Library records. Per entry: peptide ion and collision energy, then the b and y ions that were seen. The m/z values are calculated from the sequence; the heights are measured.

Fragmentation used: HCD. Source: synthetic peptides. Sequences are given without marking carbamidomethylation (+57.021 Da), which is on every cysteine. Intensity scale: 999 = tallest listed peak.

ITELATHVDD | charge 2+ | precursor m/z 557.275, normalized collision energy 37
<peaks>
134.045 <303> <y1>
215.139 <728> <b2>
249.072 <101> <y2>
344.182 <261> <b3>
348.140 <77> <y3>
485.199 <999> <y4>
586.247 <542> <y5>
657.284 <519> <y6>
770.368 <470> <y7>
899.411 <295> <y8>
1000.458 <348> <y9>
</peaks>

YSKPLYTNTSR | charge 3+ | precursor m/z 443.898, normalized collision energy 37
<peaks>
175.119 <652> <y1>
251.103 <85> <b2>
262.151 <322> <y2>
363.199 <591> <y3>
379.198 <51> <b3>
476.248 <135> <y8^2>
476.250 <135> <b4>
477.242 <992> <y4>
540.296 <25> <y9^2>
578.288 <999> <b10^2>
578.289 <999> <y5>
589.334 <83> <b5>
741.353 <528> <y6>
752.398 <29> <b6>
854.437 <208> <y7>
951.489 <445> <y8>
</peaks>

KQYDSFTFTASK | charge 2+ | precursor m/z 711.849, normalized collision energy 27
<peaks>
147.113 <89> <y1>
234.145 <264> <y2>
257.161 <122> <b2>
305.182 <151> <y3>
406.230 <174> <y4>
420.224 <84> <b3>
535.251 <136> <b4>
553.298 <110> <y5>
559.761 <42> <b9^2>
622.283 <19> <b5>
638.796 <278> <b11^2>
647.801 <61> <y11^2>
654.346 <193> <y6>
769.352 <60> <b6>
801.414 <100> <y7>
870.399 <82> <b7>
888.446 <304> <y8>
1003.473 <300> <y9>
1017.468 <70> <b8>
1118.515 <57> <b9>
1166.536 <999> <y10>
1189.552 <127> <b10>
1276.584 <143> <b11>
1294.595 <479> <y11>
</peaks>

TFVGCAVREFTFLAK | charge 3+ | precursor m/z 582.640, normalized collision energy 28
<peaks>
147.113 <26> <y1>
218.150 <38> <y2>
249.123 <230> <b2>
331.234 <12> <y3>
348.192 <14> <b3>
405.213 <3> <b4>
478.302 <6> <y4>
506.285 <5> <y8^2>
510.750 <4> <b9^2>
555.819 <6> <y9^2>
579.350 <5> <y5>
584.284 <8> <b10^2>
591.338 <8> <y10^2>
671.353 <34> <y11^2>
699.864 <472> <y12^2>
735.349 <2> <b7>
749.398 <999> <y13^2>
800.403 <2> <b14^2>
822.932 <73> <y14^2>
855.461 <3> <y7>
1020.493 <5> <b9>
1167.562 <12> <b10>
</peaks>

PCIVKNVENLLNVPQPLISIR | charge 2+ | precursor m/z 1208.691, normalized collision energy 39
<peaks>
175.119 <155> <y1>
258.091 <999> <b2>
288.203 <41> <y2>
371.175 <662> <b3>
375.235 <109> <y3>
470.243 <208> <b4>
488.319 <30> <y4>
598.338 <53> <b5>
601.403 <13> <y5>
698.456 <189> <y6>
712.381 <73> <b6>
811.449 <63> <b7>
826.515 <21> <y7>
923.567 <589> <y8>
940.492 <19> <b8>
1022.636 <140> <y9>
1054.535 <19> <b9>
1136.679 <187> <y10>
1167.619 <11> <b10>
1249.763 <178> <y11>
1362.847 <76> <y12>
1394.746 <15> <b12>
1476.890 <131> <y13>
1605.932 <139> <y14>
1705.001 <80> <y15>
1819.044 <128> <y16>
1947.139 <47> <y17>
</peaks>